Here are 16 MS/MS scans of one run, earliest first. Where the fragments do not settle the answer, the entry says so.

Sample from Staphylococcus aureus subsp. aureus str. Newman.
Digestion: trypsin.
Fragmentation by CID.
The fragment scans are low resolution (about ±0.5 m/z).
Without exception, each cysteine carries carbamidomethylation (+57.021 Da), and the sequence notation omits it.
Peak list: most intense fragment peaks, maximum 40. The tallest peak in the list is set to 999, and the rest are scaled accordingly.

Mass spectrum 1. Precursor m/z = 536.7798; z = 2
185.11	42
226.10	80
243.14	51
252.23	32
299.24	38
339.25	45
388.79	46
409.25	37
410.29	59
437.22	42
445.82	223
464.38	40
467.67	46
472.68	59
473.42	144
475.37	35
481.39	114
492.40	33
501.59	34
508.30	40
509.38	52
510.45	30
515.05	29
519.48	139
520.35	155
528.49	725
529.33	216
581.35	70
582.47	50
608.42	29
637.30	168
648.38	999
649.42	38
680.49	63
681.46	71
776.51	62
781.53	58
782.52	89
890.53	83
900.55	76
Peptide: AGYTVNNTPK(+8.01)
Assignment confidence: probable
Mass error: +1.0 ppm; Intensity explained: 10%; Bond coverage: 5 of 9; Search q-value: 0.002; Source protein: Staphylococcal secretory antigen ssaA2 (ssaA2, Q99RX4); Taxon: Staphylococcus aureus; Precursor neutral mass: 1071.545 Da
Peak labels: y2 252.23, b5 492.40, y9 2+ 501.59, y5 581.35, y6 680.49, y7 781.53, a9 890.53, b9-H2O 900.55

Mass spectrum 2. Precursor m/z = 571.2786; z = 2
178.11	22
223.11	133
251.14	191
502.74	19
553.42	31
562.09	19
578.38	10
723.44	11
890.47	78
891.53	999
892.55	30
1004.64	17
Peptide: HIPSEYTER(+10.01)
Assignment confidence: favoured
Precursor neutral mass: 1140.543 Da
Peak labels: a2 223.11, b2 251.14, y4 578.38, y7 891.53, y7 isotope 892.55

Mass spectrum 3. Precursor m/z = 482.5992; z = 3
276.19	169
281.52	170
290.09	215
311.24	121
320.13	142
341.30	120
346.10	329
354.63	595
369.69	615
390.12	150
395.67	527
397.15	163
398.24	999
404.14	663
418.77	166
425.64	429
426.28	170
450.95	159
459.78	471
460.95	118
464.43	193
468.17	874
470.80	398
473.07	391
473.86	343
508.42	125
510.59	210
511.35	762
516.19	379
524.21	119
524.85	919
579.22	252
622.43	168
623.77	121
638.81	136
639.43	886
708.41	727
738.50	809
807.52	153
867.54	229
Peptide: IR(+10.01)NNAEVQLGADK(+8.01)
Assignment confidence: secure
Mass error: +0.3 ppm; Intensity explained: 61%; Bond coverage: 7 of 12; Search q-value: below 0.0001; Precursor neutral mass: 1444.776 Da
Peak labels: y6-H2O 2+ 311.24, y6 2+ 320.13, y3 341.30, b6 2+ 354.63, y7 2+ 369.69, y4 398.24, b7 2+ 404.14, b8 2+ 468.17, b4 508.42, y5 511.35, b9 2+ 524.85, b5 579.22, y6 639.43, b6 708.41, y7 738.50, b7 807.52, y8 867.54

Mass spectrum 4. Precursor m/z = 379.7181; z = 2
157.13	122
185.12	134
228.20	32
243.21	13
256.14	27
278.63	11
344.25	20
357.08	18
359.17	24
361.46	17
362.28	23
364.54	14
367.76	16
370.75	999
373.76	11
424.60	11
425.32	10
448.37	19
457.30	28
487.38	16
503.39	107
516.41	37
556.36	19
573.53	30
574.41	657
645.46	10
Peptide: ALSQFGK(+8.01)
Assignment confidence: secure
Mass error: +0.3 ppm; Intensity explained: 81%; Bond coverage: 3 of 6; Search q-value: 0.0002; Source protein: Aconitate hydratase A (acnA, P63433); Taxon: Staphylococcus aureus; Precursor neutral mass: 757.422 Da
Peak labels: a2 157.13, b2 185.12, y6 2+ 344.25, y3 359.17, prec-H2O 2+ 370.75, y5 574.41

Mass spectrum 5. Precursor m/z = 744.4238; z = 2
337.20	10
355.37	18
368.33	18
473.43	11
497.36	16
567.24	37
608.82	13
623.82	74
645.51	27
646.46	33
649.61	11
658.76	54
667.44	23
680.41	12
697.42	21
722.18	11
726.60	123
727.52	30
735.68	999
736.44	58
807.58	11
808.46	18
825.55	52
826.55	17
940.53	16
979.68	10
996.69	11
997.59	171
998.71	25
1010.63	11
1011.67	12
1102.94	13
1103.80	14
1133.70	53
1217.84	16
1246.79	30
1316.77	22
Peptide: QLIK(+8.01)GDQSLENVK(+8.01)
Assignment confidence: secure
Mass error: +0.3 ppm; Intensity explained: 77%; Bond coverage: 8 of 12; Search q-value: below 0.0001; Source protein: Uncharacterized protein (NWMN_0585, A0A0H3KET4); Taxon: Staphylococcus aureus; Precursor neutral mass: 1486.833 Da
Peak labels: y3 368.33, b4-H2O 473.43, y4 497.36, y10 2+ 567.24, y11 2+ 623.82, b6-H2O 645.51, b6-NH3 646.46, b12 2+ 667.44, y6 697.42, prec-H2O 2+ 735.68, y7 825.55, y7 isotope 826.55, y9 997.59, y9 isotope 998.71, y10 1133.70, y11 1246.79, b12-NH3 1316.77

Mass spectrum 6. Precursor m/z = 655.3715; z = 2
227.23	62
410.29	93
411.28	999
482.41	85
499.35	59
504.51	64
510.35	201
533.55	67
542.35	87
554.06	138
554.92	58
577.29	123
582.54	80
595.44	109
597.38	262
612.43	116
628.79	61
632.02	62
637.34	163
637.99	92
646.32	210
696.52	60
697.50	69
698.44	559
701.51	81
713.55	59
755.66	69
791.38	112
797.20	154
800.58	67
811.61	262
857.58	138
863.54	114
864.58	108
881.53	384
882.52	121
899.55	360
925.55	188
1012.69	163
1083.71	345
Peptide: LLASNLTSVPER(+10.01)
Assignment confidence: secure
Mass error: +0.6 ppm; Intensity explained: 71%; Bond coverage: 8 of 11; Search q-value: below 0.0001; Source protein: Septation ring formation regulator EzrA (ezrA, A6QHQ1); Taxon: Staphylococcus aureus; Precursor neutral mass: 1308.728 Da
Peak labels: b2 227.23, y3 411.28, b5-NH3 482.41, b5 499.35, y4 510.35, y10-H2O 2+ 533.55, y10 2+ 542.35, b6-NH3 595.44, y5 597.38, b6 612.43, prec-H2O 2+ 646.32, b7-NH3 696.52, y6 698.44, b7 713.55, b8 800.58, y7 811.61, b9-H2O 881.53, b9 899.55, y8 925.55, y9 1012.69, y10 1083.71

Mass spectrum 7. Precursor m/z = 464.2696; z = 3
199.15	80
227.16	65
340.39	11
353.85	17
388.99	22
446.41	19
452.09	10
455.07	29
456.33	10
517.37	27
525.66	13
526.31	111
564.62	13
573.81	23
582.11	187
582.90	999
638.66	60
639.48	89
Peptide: LLIESEHLTVAR(+10.01)
Assignment confidence: probable
Mass error: +1.0 ppm; Intensity explained: 79%; Bond coverage: 3 of 11; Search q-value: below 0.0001; Source protein: Uncharacterized peptidase SAV1708 (SAV1708, Q99TF5); Taxon: Staphylococcus aureus; Precursor neutral mass: 1389.787 Da
Peak labels: a2 199.15, b2 227.16, y10 3+ 388.99, y9-H2O 2+ 517.37, y9 2+ 526.31, y10-H2O 2+ 573.81, y10 2+ 582.90, y11 2+ 639.48

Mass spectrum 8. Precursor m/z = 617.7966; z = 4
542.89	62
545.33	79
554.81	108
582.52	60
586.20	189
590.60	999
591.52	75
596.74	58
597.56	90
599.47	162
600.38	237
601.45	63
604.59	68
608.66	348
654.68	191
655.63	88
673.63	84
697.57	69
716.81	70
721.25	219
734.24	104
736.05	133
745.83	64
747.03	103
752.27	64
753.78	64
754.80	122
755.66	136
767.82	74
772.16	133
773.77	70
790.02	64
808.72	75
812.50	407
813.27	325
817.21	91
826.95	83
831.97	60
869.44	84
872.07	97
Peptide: unknown
Precursor neutral mass: 2467.157 Da

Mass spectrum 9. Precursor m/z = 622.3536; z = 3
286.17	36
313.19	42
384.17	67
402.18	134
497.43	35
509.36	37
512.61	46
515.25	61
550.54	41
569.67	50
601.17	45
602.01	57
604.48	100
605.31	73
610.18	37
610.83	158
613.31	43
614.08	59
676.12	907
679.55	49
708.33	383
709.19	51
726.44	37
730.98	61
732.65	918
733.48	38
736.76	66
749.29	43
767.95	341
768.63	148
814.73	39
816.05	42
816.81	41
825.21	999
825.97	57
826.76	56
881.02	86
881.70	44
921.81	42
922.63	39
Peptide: DTNAIIVYTLIK(+8.01)PEMK(+8.01)
Assignment confidence: probable
Mass error: +2.1 ppm; Intensity explained: 65%; Bond coverage: 5 of 15; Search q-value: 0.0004; Source protein: Putative pyruvate, phosphate dikinase regulatory protein (NWMN_1466, A6QHA6); Taxon: Staphylococcus aureus; Precursor neutral mass: 1864.039 Da
Peak labels: y2 286.17, b3-H2O 313.19, b4-H2O 384.17, b4 402.18, b5 515.25, y10-NH3 2+ or y10-H2O 2+ 610.83, y11 2+ 676.12, y12 2+ 732.65, y13 2+ 767.95, y14 2+ 825.21

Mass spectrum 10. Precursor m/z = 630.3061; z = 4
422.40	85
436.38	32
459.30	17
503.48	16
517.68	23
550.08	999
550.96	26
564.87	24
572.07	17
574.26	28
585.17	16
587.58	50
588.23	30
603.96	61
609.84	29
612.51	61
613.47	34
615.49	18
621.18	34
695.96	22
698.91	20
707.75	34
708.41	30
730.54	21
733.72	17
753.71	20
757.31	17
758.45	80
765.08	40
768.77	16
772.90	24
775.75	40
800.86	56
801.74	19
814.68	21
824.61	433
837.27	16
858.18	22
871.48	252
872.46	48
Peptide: GYEHDGVIPCGALDTLAHEIANR(+10.01)
Assignment confidence: probable
Mass error: +0.3 ppm; Intensity explained: 67%; Bond coverage: 4 of 22; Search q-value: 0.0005; Source protein: Allophanate hydrolase subunit 2 (NWMN_0686, A0A0H3KF20); Taxon: Staphylococcus aureus; Precursor neutral mass: 2517.195 Da
Peak labels: y15 3+ 550.08, y5 612.51, y13 2+ 695.96, b7 758.45, y15 2+ 824.61, b8 871.48, b8 isotope 872.46

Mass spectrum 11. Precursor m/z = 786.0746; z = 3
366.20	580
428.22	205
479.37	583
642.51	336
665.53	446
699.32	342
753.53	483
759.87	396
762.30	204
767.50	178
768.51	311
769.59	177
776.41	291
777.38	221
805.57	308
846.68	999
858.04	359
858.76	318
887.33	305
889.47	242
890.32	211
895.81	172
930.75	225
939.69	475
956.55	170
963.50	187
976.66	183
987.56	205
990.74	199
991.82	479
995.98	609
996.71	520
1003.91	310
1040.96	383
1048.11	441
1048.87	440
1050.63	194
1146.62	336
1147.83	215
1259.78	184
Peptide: VAAADTIYPFTQAENVWLPNK(+8.01)
Assignment confidence: probable
Mass error: +1.2 ppm; Intensity explained: 42%; Bond coverage: 6 of 20; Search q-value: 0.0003; Precursor neutral mass: 2355.202 Da
Peak labels: y3 366.20, b5 428.22, y4 479.37, b7 642.51, y5 665.53, y13-H2O 2+ 767.50, y13 2+ 776.41, b8 805.57, b16 2+ 846.68, y14 2+ 858.04, b17-H2O 2+ 930.75, b17 2+ 939.69, b18 2+ 995.98

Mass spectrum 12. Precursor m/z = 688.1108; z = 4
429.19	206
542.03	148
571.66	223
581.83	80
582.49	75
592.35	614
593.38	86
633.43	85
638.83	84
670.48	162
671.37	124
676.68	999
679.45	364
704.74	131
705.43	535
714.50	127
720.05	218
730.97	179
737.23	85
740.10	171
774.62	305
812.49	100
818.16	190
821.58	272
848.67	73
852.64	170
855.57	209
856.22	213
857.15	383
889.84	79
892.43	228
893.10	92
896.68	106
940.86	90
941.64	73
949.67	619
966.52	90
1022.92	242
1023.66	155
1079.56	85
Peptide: QDK(+8.01)EPLK(+8.01)PNPDLSYAANFLYMLR(+10.01)
Assignment confidence: uncertain
Other contenders: QDK(+8.01)EPIK(+8.01)PNPDLSYAANFLYMLR(+10.01) (uncertain)
Mass alone cannot separate the I and L versions.
Precursor neutral mass: 2748.414 Da
Peak labels (first sequence): y3 429.19, b10 2+ 582.49, y4 592.35, y4 isotope 593.38, y5 705.43, b13-H2O 2+ 730.97, b13 2+ 740.10, b20 3+ 774.62, b14 2+ 821.58, y6 852.64, b7 855.57, b15 2+ 857.15, b16 2+ 892.43, b17 2+ 949.67, y7 966.52, b18 2+ 1022.92, b19 2+ 1079.56

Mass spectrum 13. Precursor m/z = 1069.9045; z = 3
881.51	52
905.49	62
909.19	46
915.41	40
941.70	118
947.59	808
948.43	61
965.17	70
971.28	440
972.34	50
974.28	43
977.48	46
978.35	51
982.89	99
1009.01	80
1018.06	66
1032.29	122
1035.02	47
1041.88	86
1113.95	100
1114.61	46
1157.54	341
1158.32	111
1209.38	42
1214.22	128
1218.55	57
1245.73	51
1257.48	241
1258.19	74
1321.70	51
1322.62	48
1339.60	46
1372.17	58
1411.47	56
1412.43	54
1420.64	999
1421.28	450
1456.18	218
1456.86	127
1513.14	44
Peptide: LAIAPTQSISYVQNATSSVMPIVDQIER(+10.01)R(+10.01)
Assignment confidence: probable
Mass error: +1.4 ppm; Intensity explained: 59%; Bond coverage: 6 of 28; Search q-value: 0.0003; Source protein: Ribonucleoside-diphosphate reductase (nrdE, A0A0H3KF30); Taxon: Staphylococcus aureus; Precursor neutral mass: 3206.692 Da
Peak labels: y25 3+ 947.59, y26 3+ 971.28, y17 2+ 982.89, y18 2+ or b20 2+ 1032.29, y19 2+ 1113.95, y20 2+ 1157.54, y22 2+ 1257.48, y25 2+ 1420.64, y26 2+ 1456.18

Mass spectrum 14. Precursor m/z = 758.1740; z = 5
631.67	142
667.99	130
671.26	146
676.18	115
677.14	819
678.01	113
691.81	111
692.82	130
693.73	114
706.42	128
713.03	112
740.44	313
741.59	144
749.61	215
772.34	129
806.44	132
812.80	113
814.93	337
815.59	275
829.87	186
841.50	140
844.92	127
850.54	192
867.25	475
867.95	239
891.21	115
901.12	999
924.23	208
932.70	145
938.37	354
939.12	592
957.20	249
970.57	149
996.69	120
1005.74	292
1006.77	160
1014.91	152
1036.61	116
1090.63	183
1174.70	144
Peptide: no reliable match
Precursor neutral mass: 3785.834 Da

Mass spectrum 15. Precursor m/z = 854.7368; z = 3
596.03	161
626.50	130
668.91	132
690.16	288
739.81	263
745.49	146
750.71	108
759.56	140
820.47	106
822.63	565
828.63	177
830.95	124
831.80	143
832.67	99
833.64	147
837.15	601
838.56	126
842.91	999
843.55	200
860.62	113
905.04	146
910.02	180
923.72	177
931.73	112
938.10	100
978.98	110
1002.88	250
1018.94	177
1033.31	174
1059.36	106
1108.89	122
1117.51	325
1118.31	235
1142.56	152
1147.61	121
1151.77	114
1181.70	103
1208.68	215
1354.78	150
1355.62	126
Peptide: FYTEEGNWDLVGNNTPVFFFR(+10.01)
Assignment confidence: probable
Mass error: -0.2 ppm; Intensity explained: 23%; Bond coverage: 6 of 20; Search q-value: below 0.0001; Precursor neutral mass: 2561.189 Da
Peak labels: y4 626.50, b11-H2O 2+ 668.91, y13-H2O 2+ 759.56, b14 2+ 820.47, y6 822.63, y7 923.72, b9 1142.56, y9 1151.77, b11 1354.78, b11 isotope 1355.62

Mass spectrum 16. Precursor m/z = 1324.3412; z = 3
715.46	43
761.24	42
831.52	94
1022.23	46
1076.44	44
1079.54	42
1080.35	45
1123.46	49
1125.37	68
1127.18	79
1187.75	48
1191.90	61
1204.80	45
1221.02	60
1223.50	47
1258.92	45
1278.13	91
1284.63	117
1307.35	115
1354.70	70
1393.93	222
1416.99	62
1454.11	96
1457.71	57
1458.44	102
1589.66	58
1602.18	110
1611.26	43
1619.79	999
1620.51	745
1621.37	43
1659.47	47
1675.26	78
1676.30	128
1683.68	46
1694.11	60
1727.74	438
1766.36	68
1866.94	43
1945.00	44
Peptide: YELISQPNIQFAGQMTGVEGYVESAASGLVAGINLAHK(+8.01)
Assignment confidence: uncertain
Precursor neutral mass: 3970.002 Da
Peak labels: y8 or b7 831.52, y12 1187.75, y24 2+ 1191.90, b22-H2O 2+ 1204.80, y13 1258.92, b23 2+ 1278.13, y26 2+ 1284.63, y15 1416.99, b14 1589.66, y32 2+ 1619.79, y33 2+ 1683.68